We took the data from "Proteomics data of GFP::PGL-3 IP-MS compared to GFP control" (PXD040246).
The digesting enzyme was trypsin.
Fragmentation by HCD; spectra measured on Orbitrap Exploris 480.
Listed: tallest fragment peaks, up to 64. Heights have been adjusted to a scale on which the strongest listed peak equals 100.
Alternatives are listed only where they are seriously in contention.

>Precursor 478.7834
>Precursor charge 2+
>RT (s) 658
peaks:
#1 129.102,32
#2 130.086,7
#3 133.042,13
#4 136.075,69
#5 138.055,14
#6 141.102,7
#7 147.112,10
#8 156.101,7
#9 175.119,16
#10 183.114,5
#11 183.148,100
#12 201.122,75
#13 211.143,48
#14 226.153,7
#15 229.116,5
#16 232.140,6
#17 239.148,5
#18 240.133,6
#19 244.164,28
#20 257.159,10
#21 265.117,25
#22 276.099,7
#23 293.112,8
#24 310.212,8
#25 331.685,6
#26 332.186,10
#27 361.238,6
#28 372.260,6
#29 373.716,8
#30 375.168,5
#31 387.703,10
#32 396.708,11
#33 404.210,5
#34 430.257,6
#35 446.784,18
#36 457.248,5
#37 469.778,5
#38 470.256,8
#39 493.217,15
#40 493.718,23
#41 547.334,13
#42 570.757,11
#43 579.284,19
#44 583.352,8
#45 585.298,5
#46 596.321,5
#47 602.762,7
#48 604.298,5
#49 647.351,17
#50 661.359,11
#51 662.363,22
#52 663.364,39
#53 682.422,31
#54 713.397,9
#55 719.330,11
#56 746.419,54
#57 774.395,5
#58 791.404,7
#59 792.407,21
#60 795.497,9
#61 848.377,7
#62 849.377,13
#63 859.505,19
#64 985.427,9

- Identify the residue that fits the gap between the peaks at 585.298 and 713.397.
  The match is lysine (K): gap 128.099, residue mass 128.095.

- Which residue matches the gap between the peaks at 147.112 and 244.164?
  The match is proline (P): gap 97.052, residue mass 97.053.

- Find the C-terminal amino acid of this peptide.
  That is lysine (K).

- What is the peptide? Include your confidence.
  PIVM(+15.99)QKPK
Probability: 0.99
Close rivals: n/a

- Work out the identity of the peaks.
  183.148: a2
746.419: y6
211.143: b2
129.102: y1-H2O
682.422: y6-CH4SO
244.164: y2
859.505: y7
446.784: prec-CH4SO²⁺
647.351: y5
147.112: y1
713.397: b6
310.212: b3
583.352: y5-CH4SO
373.716: y6²⁺
130.086: y1-NH3
226.153: y2-H2O
430.257: y7²⁺
372.260: y3
585.298: b5
457.248: b4
375.168: int. VM(+15.99)Q
469.778: prec-H2O²⁺

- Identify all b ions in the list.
  b2, b3, b4, b5 and b6.